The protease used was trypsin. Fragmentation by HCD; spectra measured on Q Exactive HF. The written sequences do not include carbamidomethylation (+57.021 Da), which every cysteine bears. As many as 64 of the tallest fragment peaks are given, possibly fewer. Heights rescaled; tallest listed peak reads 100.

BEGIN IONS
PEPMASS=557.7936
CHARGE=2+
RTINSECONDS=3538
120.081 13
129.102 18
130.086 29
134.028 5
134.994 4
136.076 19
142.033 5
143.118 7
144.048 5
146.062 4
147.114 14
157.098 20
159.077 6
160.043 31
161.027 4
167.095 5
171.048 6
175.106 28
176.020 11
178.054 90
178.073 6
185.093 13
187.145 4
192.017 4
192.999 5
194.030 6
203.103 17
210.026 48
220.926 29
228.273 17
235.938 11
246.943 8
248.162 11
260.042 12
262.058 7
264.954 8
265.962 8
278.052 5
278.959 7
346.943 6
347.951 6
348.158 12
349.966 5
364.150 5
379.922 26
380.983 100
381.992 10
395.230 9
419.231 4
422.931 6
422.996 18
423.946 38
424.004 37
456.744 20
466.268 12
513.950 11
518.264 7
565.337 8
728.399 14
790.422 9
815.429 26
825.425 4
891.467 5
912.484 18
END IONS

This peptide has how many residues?
10 residues in total.

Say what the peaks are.
147.114 y1, 248.162 y2, 395.230 y3, 466.268 y4, 565.337 y5, 728.399 y6, 815.429 y7, 912.484 y8, 456.744 y8++, 203.103 b2, 129.102 y1-H2O, 130.086 y1-NH3, 185.093 b2-H2O, 175.106 a2, 348.158 internal PSY, 419.231 internal VAFT, 518.264 internal PSYVA, 120.081 immonium F, 136.076 immonium Y

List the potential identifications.
TTPSYVAFTK
Posterior probability: 99%

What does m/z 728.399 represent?
The identity of the m/z 728.399 peak is y6: the last 6 residues (YVAFTK), charge 1+.

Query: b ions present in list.
b2.

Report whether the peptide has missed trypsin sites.
None were missed.